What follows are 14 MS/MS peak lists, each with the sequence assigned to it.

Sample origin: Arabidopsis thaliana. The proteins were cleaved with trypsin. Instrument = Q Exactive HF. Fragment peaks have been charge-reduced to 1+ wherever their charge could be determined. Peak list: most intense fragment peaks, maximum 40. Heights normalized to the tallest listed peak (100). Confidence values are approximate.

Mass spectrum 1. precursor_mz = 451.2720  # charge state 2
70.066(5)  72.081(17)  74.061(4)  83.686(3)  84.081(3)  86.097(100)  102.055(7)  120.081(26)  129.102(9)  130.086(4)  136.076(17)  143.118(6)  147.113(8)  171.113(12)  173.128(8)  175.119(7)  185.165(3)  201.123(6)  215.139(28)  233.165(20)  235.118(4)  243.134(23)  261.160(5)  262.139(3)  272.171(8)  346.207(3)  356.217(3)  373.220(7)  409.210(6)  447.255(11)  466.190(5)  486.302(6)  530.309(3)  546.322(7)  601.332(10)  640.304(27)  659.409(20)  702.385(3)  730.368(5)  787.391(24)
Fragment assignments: 147.113 y1; 346.207 y3; 447.255 y4; 546.322 y5; 659.409 y6; 243.134 b2; 356.217 b3; 129.102 y1-18; 130.086 y1-17; 215.139 a2; 173.128 internal-VT-28; 201.123 internal-VT; 72.081 imm V; 74.061 imm T; 84.081 imm K-17; 86.097 imm L/I; 102.055 imm E
Peptide candidates:
1. LELVTAQK	high
Monoisotopic mass: 900.5280 Da
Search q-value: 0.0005
Measured neutral mass: 900.529 Da
Order not fixed by the main ion series: L1-E2, A6-Q7

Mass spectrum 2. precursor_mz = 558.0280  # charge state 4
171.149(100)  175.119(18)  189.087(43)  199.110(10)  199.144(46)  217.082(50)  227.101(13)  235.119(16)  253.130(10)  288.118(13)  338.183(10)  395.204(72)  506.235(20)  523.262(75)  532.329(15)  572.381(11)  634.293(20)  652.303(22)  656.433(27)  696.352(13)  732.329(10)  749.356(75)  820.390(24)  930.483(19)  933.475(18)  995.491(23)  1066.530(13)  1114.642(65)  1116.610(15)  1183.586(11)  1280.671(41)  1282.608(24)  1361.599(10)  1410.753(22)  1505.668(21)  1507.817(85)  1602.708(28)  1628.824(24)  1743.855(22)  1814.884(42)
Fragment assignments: 175.119 y1; 338.183 y2; 395.204 y3; 523.262 y4; 652.303 y5; 749.356 y6; 820.390 y7; 933.475 y8; 1280.671 y11; 1628.824 y14; 1743.855 y15; 1814.884 y16; 199.144 b2; 506.235 y4-17; 634.293 y5-18; 732.329 y6-17; 696.352 b13-18^2+; 171.149 a2; 189.087 internal-SE-28; 217.082 internal-SE; 227.101 internal-PE; 235.119 internal-PH; 288.118 internal-SEA
Peptide candidates:
1. VVSEADGYQPHLIAPEQGYR	high
Monoisotopic mass: 2228.0862 Da
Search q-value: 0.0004
Species: Arabidopsis thaliana
Measured neutral mass: 2228.083 Da
Order not fixed by the main ion series: S3-E4, G7-Q9, P10-L12

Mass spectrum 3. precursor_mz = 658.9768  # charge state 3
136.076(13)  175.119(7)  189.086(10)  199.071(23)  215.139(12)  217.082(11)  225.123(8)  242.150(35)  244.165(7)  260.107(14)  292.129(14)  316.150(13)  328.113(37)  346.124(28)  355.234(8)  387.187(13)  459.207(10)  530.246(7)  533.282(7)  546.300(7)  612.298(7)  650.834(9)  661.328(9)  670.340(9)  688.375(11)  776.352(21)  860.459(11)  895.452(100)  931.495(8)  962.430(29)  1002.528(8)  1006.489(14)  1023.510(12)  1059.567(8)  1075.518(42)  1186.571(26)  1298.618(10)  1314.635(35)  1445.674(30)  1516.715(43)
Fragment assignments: 175.119 y1; 533.282 y4; 670.340 y5; 895.452 y7; 1023.510 y8; 1186.571 y9; 1314.635 y11; 1445.674 y12; 1516.715 y13; 217.082 b2; 346.124 b3; 459.207 b4; 530.246 b5; 1006.489 y8-17; 199.071 b2-18; 328.113 b3-18; 189.086 a2; 260.107 internal-AMG; 292.129 internal-YQ; 136.076 imm Y
Peptide candidates:
1. DTEIAMGAYQPQHTWAR	high
Monoisotopic mass: 1973.9054 Da
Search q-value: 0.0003
Measured neutral mass: 1973.909 Da
Order not fixed by the main ion series: D1-T2, G7-A8, P11-Q12, T14-A16

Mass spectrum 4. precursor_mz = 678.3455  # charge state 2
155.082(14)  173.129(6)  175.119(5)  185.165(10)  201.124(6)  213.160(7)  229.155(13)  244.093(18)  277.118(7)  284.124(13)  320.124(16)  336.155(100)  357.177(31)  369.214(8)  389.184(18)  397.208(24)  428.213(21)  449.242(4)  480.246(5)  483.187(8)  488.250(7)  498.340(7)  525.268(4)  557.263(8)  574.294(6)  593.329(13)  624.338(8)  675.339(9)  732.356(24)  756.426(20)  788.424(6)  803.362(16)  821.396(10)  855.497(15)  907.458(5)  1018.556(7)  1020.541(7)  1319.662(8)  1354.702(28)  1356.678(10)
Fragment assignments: 336.155 y3; 449.242 y4; 732.356 y7; 244.093 b2; 357.177 b3; 428.213 b4; 525.268 b5; 624.338 b6; 907.458 b9; 1020.541 b10; 155.082 internal-PG; 284.124 internal-PGE; 397.208 internal-PGEI; 480.246 internal-PVPGE; 593.329 internal-PVPGEI
Peptide candidates:
1. NELAPVPGEIPGY	high
Monoisotopic mass: 1354.6769 Da
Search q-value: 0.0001
Measured neutral mass: 1354.676 Da
Order not fixed by the main ion series: N1-E2, P7-E9, P11-Y13

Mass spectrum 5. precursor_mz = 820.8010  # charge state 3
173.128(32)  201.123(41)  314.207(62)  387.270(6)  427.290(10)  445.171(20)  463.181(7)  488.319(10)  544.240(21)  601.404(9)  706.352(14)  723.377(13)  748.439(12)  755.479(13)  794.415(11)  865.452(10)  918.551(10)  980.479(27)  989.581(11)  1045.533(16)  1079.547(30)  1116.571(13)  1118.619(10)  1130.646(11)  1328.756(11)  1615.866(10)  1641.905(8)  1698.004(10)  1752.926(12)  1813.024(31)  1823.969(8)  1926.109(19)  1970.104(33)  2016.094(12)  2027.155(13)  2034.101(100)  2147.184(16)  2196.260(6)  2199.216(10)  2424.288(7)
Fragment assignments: 387.270 y3; 488.319 y4; 601.404 y5; 748.439 y6; 918.551 y8; 989.581 y9; 1118.619 y10; 1328.756 y12; 1615.866 y15; 1752.926 y16; 1823.969 y17; 2034.101 y19; 2147.184 y20; 1130.646 y21^2+; 201.123 b2; 314.207 b3; 427.290 b4; 1641.905 b16; 755.479 y7-64; 1970.104 y19-64; 2016.094 y19-18; 2196.260 y21-64; 173.128 a2
Peptide candidates:
1. TVLIPIAHGTEPLEAVAM(ox)ITVLR	high
Monoisotopic mass: 2459.3822 Da
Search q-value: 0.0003
Species: Arabidopsis thaliana
Measured neutral mass: 2459.381 Da
Order not fixed by the main ion series: T1-V2, P5-I6, G9-E11, P12-L13, V21-R23

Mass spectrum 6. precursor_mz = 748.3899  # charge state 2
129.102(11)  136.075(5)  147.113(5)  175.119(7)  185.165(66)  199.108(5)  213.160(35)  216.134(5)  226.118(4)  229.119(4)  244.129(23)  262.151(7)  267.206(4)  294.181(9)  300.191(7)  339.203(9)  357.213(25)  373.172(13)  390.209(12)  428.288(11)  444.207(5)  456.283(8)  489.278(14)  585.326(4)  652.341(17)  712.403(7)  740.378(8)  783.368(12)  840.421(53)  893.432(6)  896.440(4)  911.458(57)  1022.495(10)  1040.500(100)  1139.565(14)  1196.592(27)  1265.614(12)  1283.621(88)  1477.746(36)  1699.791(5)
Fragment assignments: 175.119 y1; 262.151 y2; 390.209 y3; 489.278 y4; 652.341 y5; 840.421 y7; 911.458 y8; 1040.500 y9; 1139.565 y10; 1196.592 y11; 1283.621 y12; 213.160 b2; 300.191 b3; 357.213 b4; 456.283 b5; 585.326 b6; 1022.495 y9-18; 1265.614 y12-18; 339.203 b4-18; 185.165 a2; 428.288 a5; 226.118 internal-VSG-18; 229.119 internal-VE; 244.129 internal-VSG; 373.172 internal-SGVE; 136.075 imm Y
Peptide candidates:
1. LVSGVEATSYVQSR	high
Monoisotopic mass: 1494.7678 Da
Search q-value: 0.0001
Measured neutral mass: 1494.765 Da
Order not fixed by the main ion series: L1-V2, T8-S9

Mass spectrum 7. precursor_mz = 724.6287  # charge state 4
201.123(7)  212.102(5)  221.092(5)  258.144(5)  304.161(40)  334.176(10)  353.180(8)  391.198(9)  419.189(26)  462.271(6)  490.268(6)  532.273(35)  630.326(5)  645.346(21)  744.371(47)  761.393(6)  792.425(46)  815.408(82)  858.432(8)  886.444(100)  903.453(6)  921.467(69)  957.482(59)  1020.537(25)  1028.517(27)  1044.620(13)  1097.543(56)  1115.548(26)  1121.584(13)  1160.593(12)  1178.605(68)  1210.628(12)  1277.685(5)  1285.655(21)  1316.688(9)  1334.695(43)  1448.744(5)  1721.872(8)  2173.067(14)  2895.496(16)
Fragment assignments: 304.161 y2; 419.189 y3; 532.273 y4; 792.425 y6; 921.467 y7; 1020.537 y8; 1121.584 y9; 1178.605 y10; 1334.695 y12; 744.371 b8; 815.408 b9; 886.444 b10; 957.482 b11; 1028.517 b12; 1115.548 b13; 1285.655 b15; 903.453 y7-18; 1160.593 y10-18; 1316.688 y12-18; 1097.543 b13-18; 1210.628 b14-18; 2895.496 p; 201.123 internal-SI; 221.092 internal-GY; 258.144 internal-SIG; 334.176 internal-IGY; 391.198 internal-GYIG
Peptide candidates:
1. KAMGDAAVAAAASIGYIGVGTVEFLLDER	high
Monoisotopic mass: 2894.4848 Da
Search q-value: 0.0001
Measured neutral mass: 2894.486 Da
Order not fixed by the main ion series: K1-V8, I14-G15, Y16-I17, G18-V19, F24-L25, E28-R29

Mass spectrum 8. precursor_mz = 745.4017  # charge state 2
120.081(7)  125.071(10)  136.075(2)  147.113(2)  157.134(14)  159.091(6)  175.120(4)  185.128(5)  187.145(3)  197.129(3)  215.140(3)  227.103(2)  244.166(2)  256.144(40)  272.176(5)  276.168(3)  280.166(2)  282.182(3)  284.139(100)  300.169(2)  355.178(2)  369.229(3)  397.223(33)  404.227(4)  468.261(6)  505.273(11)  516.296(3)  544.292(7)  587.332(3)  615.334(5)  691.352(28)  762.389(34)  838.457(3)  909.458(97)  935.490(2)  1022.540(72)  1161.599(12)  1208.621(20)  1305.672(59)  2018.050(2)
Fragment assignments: 175.120 y1; 276.168 y2; 404.227 y3; 505.273 y4; 691.352 y5; 762.389 y6; 909.458 y7; 1022.540 y8; 1208.621 y9; 1305.672 y10; 185.128 b2; 282.182 b3; 468.261 b4; 157.134 a2; 256.144 internal-PW-28; 272.176 internal-WI-28; 284.139 internal-PW; 300.169 internal-WI; 397.223 internal-IPW; 544.292 internal-PWIF; 120.081 imm F; 159.091 imm W
Peptide candidates:
1. AIPWIFAWTQTR	high
Monoisotopic mass: 1488.7878 Da
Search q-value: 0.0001
Measured neutral mass: 1488.789 Da
Order not fixed by the main ion series: A1-I2

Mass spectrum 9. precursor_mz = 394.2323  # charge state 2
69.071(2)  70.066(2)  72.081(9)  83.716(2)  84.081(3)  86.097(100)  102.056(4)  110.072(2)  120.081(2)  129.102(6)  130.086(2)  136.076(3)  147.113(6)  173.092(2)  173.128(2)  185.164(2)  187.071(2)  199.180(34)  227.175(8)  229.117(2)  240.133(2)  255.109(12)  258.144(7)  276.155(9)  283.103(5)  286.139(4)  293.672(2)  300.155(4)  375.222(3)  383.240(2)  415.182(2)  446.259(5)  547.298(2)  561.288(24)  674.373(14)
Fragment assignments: 147.113 y1; 276.155 y2; 375.222 y3; 446.259 y4; 561.288 y5; 674.373 y6; 227.175 b2; 129.102 y1-18; 130.086 y1-17; 258.144 y2-18; 199.180 a2; 187.071 internal-DA; 229.117 internal-LD; 286.139 internal-DAV; 300.155 internal-LDA; 415.182 internal-DAVE; 72.081 imm V; 84.081 imm K-17; 86.097 imm L/I; 102.056 imm E
Peptide candidates:
1. ILDAVEK	fairly high
Monoisotopic mass: 786.4487 Da
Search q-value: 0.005
Measured neutral mass: 786.450 Da
Order not fixed by the main ion series: none

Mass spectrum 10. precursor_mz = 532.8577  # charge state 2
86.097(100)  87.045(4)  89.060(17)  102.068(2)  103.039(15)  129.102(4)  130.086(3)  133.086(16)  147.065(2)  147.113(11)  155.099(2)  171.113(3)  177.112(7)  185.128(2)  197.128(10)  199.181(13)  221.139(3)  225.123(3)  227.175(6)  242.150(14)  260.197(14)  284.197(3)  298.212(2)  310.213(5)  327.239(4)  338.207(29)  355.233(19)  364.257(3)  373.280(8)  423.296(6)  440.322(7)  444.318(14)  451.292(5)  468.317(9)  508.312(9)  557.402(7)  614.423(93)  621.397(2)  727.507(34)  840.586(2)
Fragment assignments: 147.113 y1; 260.197 y2; 373.280 y3; 444.318 y4; 557.402 y5; 614.423 y6; 727.507 y7; 364.257 y7^2+; 840.586 y8; 225.123 b2; 338.207 b3; 451.292 b4; 508.312 b5; 621.397 b6; 129.102 y1-18; 130.086 y1-17; 197.128 a2; 310.213 a3; 423.296 a4; 171.113 internal-LG; 185.128 internal-LA; 199.181 internal-IL-28; 227.175 internal-IL; 242.150 internal-GLA; 284.197 internal-LLG; 298.212 internal-LAL; 355.233 internal-LGLA; 86.097 imm L/I
Peptide candidates:
1. (pyro)-QILLGLALLK	high
Monoisotopic mass: 1063.7005 Da
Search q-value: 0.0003
Measured neutral mass: 1063.701 Da
Order not fixed by the main ion series: Q1-I2

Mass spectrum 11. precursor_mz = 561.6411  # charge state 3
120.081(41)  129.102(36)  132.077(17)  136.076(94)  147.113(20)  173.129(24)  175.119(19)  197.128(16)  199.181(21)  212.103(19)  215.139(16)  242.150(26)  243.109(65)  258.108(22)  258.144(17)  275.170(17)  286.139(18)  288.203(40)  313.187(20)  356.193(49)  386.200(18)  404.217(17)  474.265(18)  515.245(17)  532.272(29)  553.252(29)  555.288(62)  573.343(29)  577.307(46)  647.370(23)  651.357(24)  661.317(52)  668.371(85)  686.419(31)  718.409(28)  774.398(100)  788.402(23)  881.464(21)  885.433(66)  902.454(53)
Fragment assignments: 147.113 y1; 275.170 y2; 404.217 y3; 532.272 y4; 661.317 y5; 774.398 y6; 902.454 y7; 243.109 b2; 356.193 b3; 555.288 b5; 668.371 b6; 129.102 y1-18; 258.144 y2-17; 386.200 y3-18; 515.245 y4-17; 885.433 y7-17; 242.150 internal-QI; 258.108 internal-EQ; 313.187 internal-QIA
Peptide candidates:
1. NQIAQLLQLEQEQK	high
Monoisotopic mass: 1681.8999 Da
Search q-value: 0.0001
Measured neutral mass: 1681.901 Da
Order not fixed by the main ion series: N1-Q2, A4-Q5

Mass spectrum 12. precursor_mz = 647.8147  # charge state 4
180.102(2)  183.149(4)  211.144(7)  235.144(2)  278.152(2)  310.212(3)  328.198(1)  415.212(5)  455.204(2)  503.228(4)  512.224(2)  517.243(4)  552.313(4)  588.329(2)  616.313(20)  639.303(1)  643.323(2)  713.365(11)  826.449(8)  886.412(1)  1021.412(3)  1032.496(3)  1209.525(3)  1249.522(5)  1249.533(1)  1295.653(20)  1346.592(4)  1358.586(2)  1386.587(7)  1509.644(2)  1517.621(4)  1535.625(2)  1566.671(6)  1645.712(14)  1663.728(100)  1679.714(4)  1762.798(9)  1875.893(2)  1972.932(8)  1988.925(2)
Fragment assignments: 278.152 y2; 415.212 y3; 643.323 y5; 886.412 y7; 1209.525 y10; 1346.592 y11; 1509.644 y12; 1566.671 y13; 1663.728 y14; 1762.798 y15; 1875.893 y16; 1972.932 y17; 517.243 b6; 616.313 b7; 713.365 b8; 826.449 b9; 512.224 y4-18; 1645.712 y14-18; 552.313 b7-64; 183.149 internal-PL-28; 211.144 internal-PL; 310.212 internal-VPL; 455.204 internal-PGYH
Peptide candidates:
1. IM(ox)GAAGVPLVPGYHGHEQDIDHMK	high
Monoisotopic mass: 2587.2312 Da
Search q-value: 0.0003
Measured neutral mass: 2587.230 Da
Order not fixed by the main ion series: I1-G6, G15-E17, Q18-D19, I20-D21, M23-K24

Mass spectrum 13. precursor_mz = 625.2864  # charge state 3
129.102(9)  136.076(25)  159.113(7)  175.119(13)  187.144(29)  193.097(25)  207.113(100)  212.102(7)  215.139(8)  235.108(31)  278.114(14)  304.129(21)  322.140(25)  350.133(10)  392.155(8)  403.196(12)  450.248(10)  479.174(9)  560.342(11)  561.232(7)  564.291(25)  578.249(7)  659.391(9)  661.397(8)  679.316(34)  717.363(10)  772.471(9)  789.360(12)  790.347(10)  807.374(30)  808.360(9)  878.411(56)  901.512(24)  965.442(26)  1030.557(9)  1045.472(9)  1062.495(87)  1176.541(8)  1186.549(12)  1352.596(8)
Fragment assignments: 175.119 y1; 450.248 y3; 564.291 y4; 679.316 y5; 807.374 y6; 878.411 y7; 965.442 y8; 1062.495 y9; 1176.541 y10; 235.108 b2; 322.140 b3; 789.360 y6-18; 790.347 y6-17; 1045.472 y9-17; 304.129 b3-18; 403.196 b4-18; 207.113 a2; 212.102 internal-NP; 278.114 internal-YN; 392.155 internal-YNN; 136.076 imm Y
Peptide candidates:
1. SFSVYNNPSAQDNFQR	high
Monoisotopic mass: 1872.8391 Da
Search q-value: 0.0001
Measured neutral mass: 1872.837 Da
Order not fixed by the main ion series: S1-F2, V4-N6, F14-Q15

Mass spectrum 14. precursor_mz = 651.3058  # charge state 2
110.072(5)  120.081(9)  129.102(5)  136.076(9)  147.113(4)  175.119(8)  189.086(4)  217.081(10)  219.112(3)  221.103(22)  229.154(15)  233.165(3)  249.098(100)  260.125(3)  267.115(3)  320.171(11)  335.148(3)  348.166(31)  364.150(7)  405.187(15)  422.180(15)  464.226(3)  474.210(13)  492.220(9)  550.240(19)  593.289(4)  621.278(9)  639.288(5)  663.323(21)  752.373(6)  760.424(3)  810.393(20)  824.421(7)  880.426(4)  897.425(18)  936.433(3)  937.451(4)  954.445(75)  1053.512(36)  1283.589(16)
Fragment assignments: 175.119 y1; 335.148 y2; 422.180 y3; 550.240 y4; 663.323 y5; 810.393 y6; 897.425 y7; 954.445 y8; 1053.512 y9; 249.098 b2; 348.166 b3; 405.187 b4; 492.220 b5; 639.288 b6; 752.373 b7; 880.426 b8; 936.433 y8-18; 474.210 b5-18; 621.278 b6-18; 221.103 a2; 320.171 a3; 464.226 a5; 110.072 imm H; 120.081 imm F
Peptide candidates:
1. (pyro)-QHVGSFLQSC(cam)R	high
Monoisotopic mass: 1300.5983 Da
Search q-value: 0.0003
Measured neutral mass: 1300.597 Da
Order not fixed by the main ion series: Q1-H2